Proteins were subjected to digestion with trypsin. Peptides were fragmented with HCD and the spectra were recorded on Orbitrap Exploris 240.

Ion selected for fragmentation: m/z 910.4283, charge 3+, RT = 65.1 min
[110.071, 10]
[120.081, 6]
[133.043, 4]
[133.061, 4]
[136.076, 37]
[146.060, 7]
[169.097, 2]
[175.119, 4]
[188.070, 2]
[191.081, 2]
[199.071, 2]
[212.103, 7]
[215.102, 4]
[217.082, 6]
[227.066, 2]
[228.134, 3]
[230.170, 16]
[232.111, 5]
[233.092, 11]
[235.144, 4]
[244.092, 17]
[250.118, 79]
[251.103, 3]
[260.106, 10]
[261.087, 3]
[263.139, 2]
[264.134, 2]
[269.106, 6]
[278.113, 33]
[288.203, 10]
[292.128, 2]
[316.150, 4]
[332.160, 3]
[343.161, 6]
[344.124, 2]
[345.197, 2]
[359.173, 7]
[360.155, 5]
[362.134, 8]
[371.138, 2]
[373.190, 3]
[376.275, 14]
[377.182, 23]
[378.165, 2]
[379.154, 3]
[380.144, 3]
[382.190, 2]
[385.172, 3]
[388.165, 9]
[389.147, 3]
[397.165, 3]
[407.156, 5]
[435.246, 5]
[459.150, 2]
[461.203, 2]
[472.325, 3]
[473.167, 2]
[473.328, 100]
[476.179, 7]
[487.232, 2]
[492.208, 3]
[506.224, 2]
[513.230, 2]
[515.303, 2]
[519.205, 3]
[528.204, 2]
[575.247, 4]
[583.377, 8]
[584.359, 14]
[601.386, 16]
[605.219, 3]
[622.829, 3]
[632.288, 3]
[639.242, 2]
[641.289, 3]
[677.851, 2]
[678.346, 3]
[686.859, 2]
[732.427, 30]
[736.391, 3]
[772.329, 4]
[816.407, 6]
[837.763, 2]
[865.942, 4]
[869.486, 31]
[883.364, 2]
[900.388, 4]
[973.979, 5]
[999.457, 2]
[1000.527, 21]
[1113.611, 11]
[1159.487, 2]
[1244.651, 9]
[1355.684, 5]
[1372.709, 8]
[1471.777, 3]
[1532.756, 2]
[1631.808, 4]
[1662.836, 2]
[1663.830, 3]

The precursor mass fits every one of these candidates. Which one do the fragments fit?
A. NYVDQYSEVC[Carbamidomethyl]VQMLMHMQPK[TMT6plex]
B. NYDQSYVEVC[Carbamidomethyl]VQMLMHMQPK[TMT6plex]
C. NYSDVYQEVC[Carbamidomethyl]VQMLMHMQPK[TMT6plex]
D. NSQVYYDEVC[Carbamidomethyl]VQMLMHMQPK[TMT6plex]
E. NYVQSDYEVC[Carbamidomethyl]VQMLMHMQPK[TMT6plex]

A fits best.

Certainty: 99%
Fragment matches: {"Imm-H": 110.071, "Imm-C(cam)": 133.043, "Imm-Y": 136.076, "internal SE-H2O": 199.071, "internal VD": 215.102, "internal SE": 217.082, "internal VQ": 228.134, "cleaved tag": 230.170, "internal YS-H2O": 233.092, "internal YV-CO": 235.144, "internal DQ": 244.092, "a2": 250.118, "internal YS": 251.103, "b2-H2O": 260.106, "b2-NH3": 261.087, "internal YV": 263.139, "internal QY-CO": 264.134, "internal MH": 269.106, "b2": 278.113, "internal QY": 292.128, "internal SEV": 316.150, "internal VDQ": 343.161, "b3-H2O": 359.173, "b3-NH3": 360.155, "internal YSE-H2O": 362.134, "internal EVC[Carbamidomethyl]-H2O": 371.138, "internal QML": 373.190, "y1": 376.275, "b3": 377.182, "internal YVD": 378.165, "internal YSE": 380.144, "internal LMH": 382.190, "internal C[Carbamidomethyl]VQ": 388.165, "internal EVC[Carbamidomethyl]": 389.147, "internal HMQ": 397.165, "internal DQY": 407.156, "y5^2+": 435.246, "y2": 473.328, "internal SEVC[Carbamidomethyl]": 476.179, "internal VC[Carbamidomethyl]VQ": 487.232, "b4": 492.208, "internal YVDQ": 506.224, "internal MLMH": 513.230, "internal C[Carbamidomethyl]VQM": 519.205, "internal MHMQ": 528.204, "y3-H2O": 583.377, "y3-NH3": 584.359, "y3": 601.386, "y8^2+": 622.829, "y9-NH3^2+": 678.346, "y9^2+": 686.859, "y4": 732.427, "y10^2+": 736.391, "y11^2+": 816.407, "y12^2+": 865.942, "y5": 869.486, "y14^2+": 973.979, "y6": 1000.527, "y7": 1113.611, "y8": 1244.651, "y9-NH3": 1355.684, "y9": 1372.709, "y10": 1471.777, "y11": 1631.808}